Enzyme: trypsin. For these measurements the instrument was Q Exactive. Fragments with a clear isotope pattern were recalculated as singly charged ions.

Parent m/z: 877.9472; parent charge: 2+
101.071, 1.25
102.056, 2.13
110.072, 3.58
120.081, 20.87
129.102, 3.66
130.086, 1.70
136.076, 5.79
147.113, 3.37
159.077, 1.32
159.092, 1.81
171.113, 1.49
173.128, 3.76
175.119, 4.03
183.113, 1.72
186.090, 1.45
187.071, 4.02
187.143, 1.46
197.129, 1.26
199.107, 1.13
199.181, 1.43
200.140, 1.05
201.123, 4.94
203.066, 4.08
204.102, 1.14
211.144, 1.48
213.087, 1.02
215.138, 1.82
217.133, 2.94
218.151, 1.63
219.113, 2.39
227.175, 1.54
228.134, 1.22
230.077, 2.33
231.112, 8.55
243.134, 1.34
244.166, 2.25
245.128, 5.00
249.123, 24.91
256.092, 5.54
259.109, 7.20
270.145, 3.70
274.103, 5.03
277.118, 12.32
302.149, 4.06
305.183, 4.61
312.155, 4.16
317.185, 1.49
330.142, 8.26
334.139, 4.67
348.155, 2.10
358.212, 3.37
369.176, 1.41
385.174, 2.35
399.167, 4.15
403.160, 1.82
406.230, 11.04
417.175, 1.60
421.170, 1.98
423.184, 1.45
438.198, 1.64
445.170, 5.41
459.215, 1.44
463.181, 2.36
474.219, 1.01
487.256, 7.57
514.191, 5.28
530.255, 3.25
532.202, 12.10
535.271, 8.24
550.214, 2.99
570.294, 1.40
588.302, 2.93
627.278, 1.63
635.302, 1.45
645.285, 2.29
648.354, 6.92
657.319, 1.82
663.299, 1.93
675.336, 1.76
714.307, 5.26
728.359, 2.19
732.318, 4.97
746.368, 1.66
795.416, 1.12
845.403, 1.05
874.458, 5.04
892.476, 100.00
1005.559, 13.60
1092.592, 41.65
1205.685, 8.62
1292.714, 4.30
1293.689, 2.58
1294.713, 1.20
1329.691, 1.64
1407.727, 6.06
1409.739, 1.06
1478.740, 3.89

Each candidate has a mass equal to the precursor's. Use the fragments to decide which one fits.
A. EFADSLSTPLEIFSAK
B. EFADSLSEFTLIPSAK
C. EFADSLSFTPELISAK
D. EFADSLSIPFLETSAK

Which one? D, EFADSLSIPFLETSAK.

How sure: 0.99
Labelled peaks: 147.113 y1; 218.151 y2; 305.183 y3; 406.230 y4; 535.271 y5; 648.354 y6; 795.416 y7; 892.476 y8; 1005.559 y9; 1092.592 y10; 1205.685 y11; 1292.714 y12; 1407.727 y13; 277.118 b2; 348.155 b3; 463.181 b4; 550.214 b5; 663.299 b6; 129.102 y1-H2O; 130.086 y1-NH3; 200.140 y2-H2O; 201.123 y2-NH3; 874.458 y8-H2O; 259.109 b2-H2O; 330.142 b3-H2O; 445.170 b4-H2O; 532.202 b5-H2O; 645.285 b6-H2O; 732.318 b7-H2O; 845.403 b8-H2O; 102.056 a1; 249.123 a2; 635.302 a6; 159.077 int SA; 187.071 int AD; 203.066 int DS; 211.144 int IP; 215.138 int LE-CO; 217.133 int PF-CO; 219.113 int FA; 243.134 int LE; 245.128 int PF; 256.092 int ADS-H2O; 274.103 int ADS; 334.139 int FAD; 358.212 int IPF; 421.170 int FADS; 487.256 int PFLE; 588.302 int PFLET; 675.336 int PFLETS; 120.081 imm. F